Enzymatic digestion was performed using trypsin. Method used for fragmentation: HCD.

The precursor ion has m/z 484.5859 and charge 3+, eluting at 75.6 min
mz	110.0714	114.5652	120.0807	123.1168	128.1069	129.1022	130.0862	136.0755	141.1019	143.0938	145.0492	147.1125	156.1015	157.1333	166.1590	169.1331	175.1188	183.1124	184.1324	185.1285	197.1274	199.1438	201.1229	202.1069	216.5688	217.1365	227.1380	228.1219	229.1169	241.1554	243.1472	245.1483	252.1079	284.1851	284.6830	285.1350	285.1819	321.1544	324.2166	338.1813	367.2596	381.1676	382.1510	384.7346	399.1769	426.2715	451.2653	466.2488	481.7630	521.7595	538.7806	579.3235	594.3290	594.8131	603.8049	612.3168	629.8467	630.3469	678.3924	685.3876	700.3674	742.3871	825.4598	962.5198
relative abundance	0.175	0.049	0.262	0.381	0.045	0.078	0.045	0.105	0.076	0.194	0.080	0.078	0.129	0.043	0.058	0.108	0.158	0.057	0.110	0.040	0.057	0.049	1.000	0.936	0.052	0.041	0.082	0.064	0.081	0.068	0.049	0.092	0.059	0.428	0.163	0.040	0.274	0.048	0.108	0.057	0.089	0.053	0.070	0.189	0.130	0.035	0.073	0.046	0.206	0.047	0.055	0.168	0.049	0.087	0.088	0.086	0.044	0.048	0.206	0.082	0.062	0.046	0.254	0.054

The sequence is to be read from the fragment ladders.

Precursor m/z = 484.5859, charge = 3+, neutral mass = 1450.736 Da.

Here is the y series, read from the C-terminus and starting from water plus a proton (19.018):
y1 175.1188: +156.1010 = R
y2 338.1813: +163.0625 = Y
y3 451.2653: +113.0840 = L/I
y4 579.3235: +128.0582 = Q
y5 678.3924: +99.0689 = V
y6 825.4598: +147.0674 = F
y7 962.5198: +137.0600 = H
Intact peptide (MH+) less the final y ion: 489.22 = a gap that this step does not resolve

So far the sequence reads <489.22>HFVQLYR, with masses in place of the unread parts. Read L as L or I.

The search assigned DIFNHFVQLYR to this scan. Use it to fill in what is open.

DIFN accounts for the 489.22 gap (calc. 489.222).
The peptide's calculated mass is 1450.736 Da.

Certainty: secure, 99%
Fragment matches: imm(H) 110.0714 | imm(F) 120.0807 | imm(Y) 136.0755 | y1 175.1188 | a2 201.1229 | b2 229.1169 | y2-NH3 321.1544 | y2 338.1813 | internal FNH 399.1769 | y3 451.2653 | y7++ 481.7630 | y8++ 538.7806 | y4 579.3235 | y9-NH3++ 603.8049 | y9++ 612.3168 | y5 678.3924 | y6 825.4598 | y7 962.5198